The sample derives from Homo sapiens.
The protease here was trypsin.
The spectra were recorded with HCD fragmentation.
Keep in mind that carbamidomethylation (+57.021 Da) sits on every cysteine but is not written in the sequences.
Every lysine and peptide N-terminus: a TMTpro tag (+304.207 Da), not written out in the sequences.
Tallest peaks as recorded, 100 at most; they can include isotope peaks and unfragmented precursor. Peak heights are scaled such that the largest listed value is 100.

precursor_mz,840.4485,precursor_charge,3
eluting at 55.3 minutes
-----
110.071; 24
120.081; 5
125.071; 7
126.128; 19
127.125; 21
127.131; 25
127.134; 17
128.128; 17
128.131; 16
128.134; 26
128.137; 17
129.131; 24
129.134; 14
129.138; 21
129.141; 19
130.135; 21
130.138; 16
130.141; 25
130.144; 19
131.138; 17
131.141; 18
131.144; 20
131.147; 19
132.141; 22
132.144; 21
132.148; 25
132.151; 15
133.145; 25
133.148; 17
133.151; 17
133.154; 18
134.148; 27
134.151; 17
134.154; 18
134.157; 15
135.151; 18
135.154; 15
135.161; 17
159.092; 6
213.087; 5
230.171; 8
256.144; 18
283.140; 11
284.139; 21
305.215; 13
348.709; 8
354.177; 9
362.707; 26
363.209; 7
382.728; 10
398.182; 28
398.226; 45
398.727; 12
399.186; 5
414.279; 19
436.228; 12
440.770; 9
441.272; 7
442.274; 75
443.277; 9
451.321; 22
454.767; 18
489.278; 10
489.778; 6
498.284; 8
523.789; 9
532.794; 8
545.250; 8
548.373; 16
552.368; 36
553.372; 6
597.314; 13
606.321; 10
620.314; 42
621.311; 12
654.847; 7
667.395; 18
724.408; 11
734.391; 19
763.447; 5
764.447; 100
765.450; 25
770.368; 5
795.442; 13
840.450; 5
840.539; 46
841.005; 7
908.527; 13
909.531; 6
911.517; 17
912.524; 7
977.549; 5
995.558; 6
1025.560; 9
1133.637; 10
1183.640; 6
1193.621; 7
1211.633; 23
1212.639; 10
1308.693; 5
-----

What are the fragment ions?
imm H at 110.07, imm F at 120.08, reporter at 126.13, reporter at 127.13, reporter at 127.13, reporter at 127.13, reporter at 128.13, reporter at 128.13, reporter at 128.13, reporter at 128.14, reporter at 129.13, reporter at 129.13, reporter at 129.14, reporter at 129.14, reporter at 130.14, reporter at 130.14, reporter at 130.14, reporter at 130.14, reporter at 131.14, reporter at 131.14, reporter at 131.14, reporter at 131.15, reporter at 132.14, reporter at 132.14, reporter at 132.15, reporter at 132.15, reporter at 133.15, reporter at 133.15, reporter at 133.15, reporter at 133.15, reporter at 134.15, reporter at 134.15, reporter at 134.15, reporter at 134.16, reporter at 135.15, reporter at 135.15, reporter at 135.16, imm W at 159.09, internal PD at 213.09, internal PW-CO at 256.14, internal PGQ at 283.14, internal PW at 284.14, whole tag at 305.22, internal PGQA at 354.18, b4++ at 362.71, b4++ iso1 at 363.21, y4++ at 382.73, internal PWN at 398.18, b5++ at 398.23, b5++ iso1 at 398.73, internal PWN iso1 at 399.19, a1 at 414.28, b1 at 442.27, b1 iso1 at 443.28, y1 at 451.32, b6++ at 454.77, b7-H2O++ at 489.28, b7-H2O++ iso1 at 489.78, b7++ at 498.28, b8-H2O++ at 532.79, internal PWNF at 545.25, y2 at 552.37, y2 iso1 at 553.37, b9-H2O++ at 597.31, b9++ at 606.32, b10++ at 654.85, y3 at 667.40, b4 at 724.41, y4 at 764.45, y4 iso1 at 765.45, b5 at 795.44, prec+++ at 840.45, b6 at 908.53, b6 iso1 at 909.53, y5 at 911.52, y5 iso1 at 912.52, b7-H2O at 977.55, b7 at 995.56, y6 at 1025.56, a9 at 1183.64, b9-H2O at 1193.62, b9 at 1211.63, b9 iso1 at 1212.64, b10 at 1308.69

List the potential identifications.
1) HPGQALSSEPWNFPDTK [99%]

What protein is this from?
Trimethylguanosine synthase (TGS1, Q96RS0), residues 218 to 234.

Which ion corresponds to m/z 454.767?
Identity of m/z 454.767: b6++ - the first 6 residues (HPGQAL), charge 2+.